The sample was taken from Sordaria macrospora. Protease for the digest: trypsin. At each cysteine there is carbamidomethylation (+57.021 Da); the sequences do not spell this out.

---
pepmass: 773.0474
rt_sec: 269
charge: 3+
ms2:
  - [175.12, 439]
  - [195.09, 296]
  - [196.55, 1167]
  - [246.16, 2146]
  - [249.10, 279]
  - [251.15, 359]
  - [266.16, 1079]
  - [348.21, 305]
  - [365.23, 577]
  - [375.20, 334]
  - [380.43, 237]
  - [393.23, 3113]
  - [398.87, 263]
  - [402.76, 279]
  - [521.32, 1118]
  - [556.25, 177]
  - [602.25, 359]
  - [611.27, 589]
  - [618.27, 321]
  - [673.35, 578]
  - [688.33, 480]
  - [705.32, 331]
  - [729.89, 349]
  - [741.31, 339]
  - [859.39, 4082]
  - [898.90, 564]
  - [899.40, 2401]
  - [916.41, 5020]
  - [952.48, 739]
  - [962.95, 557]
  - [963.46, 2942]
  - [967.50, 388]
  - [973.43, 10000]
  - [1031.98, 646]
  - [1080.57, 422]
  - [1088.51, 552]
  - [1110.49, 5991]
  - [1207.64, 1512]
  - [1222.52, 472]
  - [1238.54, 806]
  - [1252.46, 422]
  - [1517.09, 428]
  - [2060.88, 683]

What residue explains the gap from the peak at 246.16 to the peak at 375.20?
Observed difference: 129.04. Matching residue: glutamate (E). Residue mass: 129.04.

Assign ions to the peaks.
973.43 [y10], 1110.49 [y11], 916.41 [y9], 859.39 [y8], 393.23 [b4], 963.46 [b19-NH3(2+)], 246.16 [y2], 1207.64 [b11], 521.32 [b5], 266.16 [internal HK], 1238.54 [y12], 611.27 [y12-NH3(2+)], 365.23 [a4], 898.90 [y17(2+)], 962.95 [y18(2+)], 175.12 [y1], 251.15 [internal IH], 375.20 [y3], 705.32 [y6], 618.27 [y5], 195.09 [internal HG]

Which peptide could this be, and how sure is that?
AAIHKETQSIQHGGPGSNEEAR
Assignment confidence: very high, 99%

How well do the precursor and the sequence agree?
Calculated m/z: 773.0475; error: -0.1 ppm.

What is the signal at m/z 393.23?
m/z 393.23 represents b4, namely the first 4 residues (AAIH), charge 1+.

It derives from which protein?
Nonsense-mediated mRNA decay factor (SMACR_08850, A0A8S8ZT92), residues 22 to 43.